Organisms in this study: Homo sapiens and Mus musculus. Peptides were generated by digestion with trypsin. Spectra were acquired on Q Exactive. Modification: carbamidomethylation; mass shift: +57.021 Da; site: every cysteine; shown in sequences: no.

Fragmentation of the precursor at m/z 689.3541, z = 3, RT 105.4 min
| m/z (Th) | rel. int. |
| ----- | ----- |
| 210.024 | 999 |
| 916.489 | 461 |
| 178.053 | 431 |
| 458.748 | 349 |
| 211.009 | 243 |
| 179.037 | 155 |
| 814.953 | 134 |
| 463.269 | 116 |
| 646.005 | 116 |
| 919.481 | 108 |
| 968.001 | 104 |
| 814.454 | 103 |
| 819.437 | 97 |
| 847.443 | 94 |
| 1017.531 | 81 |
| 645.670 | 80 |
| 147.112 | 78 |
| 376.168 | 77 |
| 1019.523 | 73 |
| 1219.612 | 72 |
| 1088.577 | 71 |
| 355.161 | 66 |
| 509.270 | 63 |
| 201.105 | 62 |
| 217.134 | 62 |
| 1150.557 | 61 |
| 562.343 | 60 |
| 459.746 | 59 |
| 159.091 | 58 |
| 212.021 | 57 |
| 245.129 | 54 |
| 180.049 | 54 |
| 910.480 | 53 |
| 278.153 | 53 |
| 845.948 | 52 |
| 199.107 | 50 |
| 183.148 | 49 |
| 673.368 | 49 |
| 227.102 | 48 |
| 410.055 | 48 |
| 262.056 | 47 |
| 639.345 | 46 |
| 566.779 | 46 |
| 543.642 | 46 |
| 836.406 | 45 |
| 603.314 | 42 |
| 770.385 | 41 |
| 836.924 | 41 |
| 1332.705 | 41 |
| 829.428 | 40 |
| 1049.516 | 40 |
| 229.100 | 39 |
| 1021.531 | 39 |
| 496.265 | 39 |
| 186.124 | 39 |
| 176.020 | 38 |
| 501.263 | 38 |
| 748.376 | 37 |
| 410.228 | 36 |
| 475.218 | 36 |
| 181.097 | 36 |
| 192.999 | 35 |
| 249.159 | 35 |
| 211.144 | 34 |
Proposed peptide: MPFTEKIMATPEQVGKMK (99%)
Mods: none
Intensity explained: 46%
Cleavages seen: 13 of 17
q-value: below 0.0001
Source protein: X-ray repair cross-complementing protein 6 (XRCC6, P12956)
Residues: 446-463
Organism: Homo sapiens
Measured neutral mass: 2065.040 Da
Interpreted peaks:
mz,ion
147.11,y(1)
278.15,y(2)
463.27,y(4)
562.34,y(5)
819.44,y(7)
410.23,y(7)++
916.49,y(8)
458.75,y(8)++
1017.53,y(9)
509.27,y(9)++
1088.58,y(10)
1219.61,y(11)
1332.71,y(12)
845.95,y(15)++
919.48,y(16)++
968.00,y(17)++
645.67,y(17)+++
229.10,b(2)
376.17,b(3)
847.44,b(7)
1049.52,b(9)
1150.56,b(10)
673.37,y(6)-NH3
910.48,y(16)-H2O++
829.43,b(7)-H2O
566.78,b(10)-H2O++
201.11,a(2)
355.16,int. PEQ
475.22,int. PFTE
603.31,int. PFTEK
639.35,int. PEQVGK
646.01,y(17)+++ iso1